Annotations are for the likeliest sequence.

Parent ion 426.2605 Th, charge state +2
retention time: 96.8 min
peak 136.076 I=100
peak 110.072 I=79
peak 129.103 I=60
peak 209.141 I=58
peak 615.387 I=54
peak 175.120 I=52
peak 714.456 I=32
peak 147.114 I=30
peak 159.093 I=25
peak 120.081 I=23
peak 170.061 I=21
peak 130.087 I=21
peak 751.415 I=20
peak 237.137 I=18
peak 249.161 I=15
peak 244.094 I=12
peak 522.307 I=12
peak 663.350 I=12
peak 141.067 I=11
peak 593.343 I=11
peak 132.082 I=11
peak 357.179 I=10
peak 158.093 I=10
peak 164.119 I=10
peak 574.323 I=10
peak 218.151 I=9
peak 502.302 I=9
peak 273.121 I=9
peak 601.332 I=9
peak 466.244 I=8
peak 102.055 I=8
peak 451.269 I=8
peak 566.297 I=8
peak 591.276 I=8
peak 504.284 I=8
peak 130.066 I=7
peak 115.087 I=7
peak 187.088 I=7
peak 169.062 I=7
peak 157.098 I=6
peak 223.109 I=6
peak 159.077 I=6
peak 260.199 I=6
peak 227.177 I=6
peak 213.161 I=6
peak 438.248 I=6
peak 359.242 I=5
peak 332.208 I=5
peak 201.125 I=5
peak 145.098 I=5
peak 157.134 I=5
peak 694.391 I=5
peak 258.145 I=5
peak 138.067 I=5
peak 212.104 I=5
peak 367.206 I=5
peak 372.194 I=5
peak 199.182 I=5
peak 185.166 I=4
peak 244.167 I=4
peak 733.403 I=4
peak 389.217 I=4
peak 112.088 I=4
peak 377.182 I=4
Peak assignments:
175.120 y_1 +R
389.217 y_3 +VD
502.302 y_4 +L
615.387 y_5 +L
714.456 y_6 +V
237.137 b_2 +HV
158.093 y_1-NH3
273.121 y_2-NH3
372.194 y_3-NH3
332.208 b_3-H2O
209.141 a_2
110.072 immonium H
112.088 immonium R-NH3
Likeliest peptide: HVLLVDR, probability 0.99
Monoisotopic mass: 850.5025 Da | Precursor mass error: +4.6 ppm | Explained intensity: 35% | Cleavages seen: 5 of 6 | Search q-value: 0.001 | Neutral mass: 850.506 Da

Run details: Re-analysis of ten public label-free fecal metaproteomics datasets from healthy adults across several countries, aiming to define core and variable gut microbial functions and taxon contributions to metabolic pathways. Results are rank-based or averaged across datasets because preparation and analytical methods differ. Recorded for this sample: organism: human gut metagenome; material: feces; clinical group: healthy. Enzyme: trypsin. Setup: orbitrap, HCD.